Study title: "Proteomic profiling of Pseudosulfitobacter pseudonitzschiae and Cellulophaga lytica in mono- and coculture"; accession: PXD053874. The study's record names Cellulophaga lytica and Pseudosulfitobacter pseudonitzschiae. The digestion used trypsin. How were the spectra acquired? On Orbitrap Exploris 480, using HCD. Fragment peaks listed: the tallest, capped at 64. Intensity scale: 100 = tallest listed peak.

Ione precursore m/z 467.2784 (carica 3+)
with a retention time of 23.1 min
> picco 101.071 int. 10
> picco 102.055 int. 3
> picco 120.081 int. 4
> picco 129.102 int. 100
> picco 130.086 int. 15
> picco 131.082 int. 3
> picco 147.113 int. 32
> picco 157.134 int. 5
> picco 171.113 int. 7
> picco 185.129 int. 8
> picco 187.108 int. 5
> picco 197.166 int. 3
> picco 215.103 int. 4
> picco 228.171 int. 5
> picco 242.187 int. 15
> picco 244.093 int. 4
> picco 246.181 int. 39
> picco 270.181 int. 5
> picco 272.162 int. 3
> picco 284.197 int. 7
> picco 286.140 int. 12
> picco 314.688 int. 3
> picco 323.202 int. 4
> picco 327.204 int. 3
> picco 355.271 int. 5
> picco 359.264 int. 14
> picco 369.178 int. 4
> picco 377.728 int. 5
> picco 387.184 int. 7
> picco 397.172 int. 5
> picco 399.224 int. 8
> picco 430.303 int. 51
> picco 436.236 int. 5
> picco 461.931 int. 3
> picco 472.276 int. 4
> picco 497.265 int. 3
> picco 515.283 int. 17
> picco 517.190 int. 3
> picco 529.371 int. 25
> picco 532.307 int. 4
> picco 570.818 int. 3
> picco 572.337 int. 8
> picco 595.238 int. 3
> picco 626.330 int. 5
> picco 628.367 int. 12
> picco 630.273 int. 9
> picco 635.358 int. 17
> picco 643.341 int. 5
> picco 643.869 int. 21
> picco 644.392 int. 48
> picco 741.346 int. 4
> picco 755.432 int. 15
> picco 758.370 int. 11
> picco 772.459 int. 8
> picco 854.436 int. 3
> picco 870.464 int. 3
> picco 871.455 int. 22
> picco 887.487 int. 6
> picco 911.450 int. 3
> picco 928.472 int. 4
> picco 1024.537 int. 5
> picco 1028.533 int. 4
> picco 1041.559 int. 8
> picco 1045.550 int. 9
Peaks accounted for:
129.102 → y1-H2O
430.303 → y4
644.392 → y6
246.181 → y2
147.113 → y1
529.371 → y5
871.455 → b8
643.869 → y12^2
635.358 → y12-NH3^2
755.432 → y7-NH3
242.187 → b2
130.086 → y1-NH3
359.264 → y3
286.140 → int(DVA)
628.367 → b6
101.071 → Q immonium
1045.550 → y10
185.129 → int(AI)
772.459 → y7
399.224 → int(DVAI)
1041.559 → b10
284.197 → int(VAI)
387.184 → int(LGTD)
171.113 → int(LG)
887.487 → y8
228.171 → y2-H2O
377.728 → y7-H2O^2
355.271 → b3
157.134 → int(AI-CO)
187.108 → int(DV-CO)
1024.537 → b10-NH3
1028.533 → y10-NH3
215.103 → int(DV)
244.093 → int(DQ)
314.688 → b6^2
570.818 → y11-H2O^2
272.162 → int(LGT)
870.464 → y8-NH3
Peptide matches:
1) IKLGTDQDVAIVK	99%
Chemical formula: C62H110N16O20
Calculated monoisotopic mass: 1398.8082 Da
Matched intensity: 82%
Bonds covered: 11 of 12
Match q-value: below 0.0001
Protein: Dipeptide epimerase (Celly_2500, F0RI36)
Protein positions: 152-164
Species: Cellulophaga lytica
Observed mass: 1398.813 Da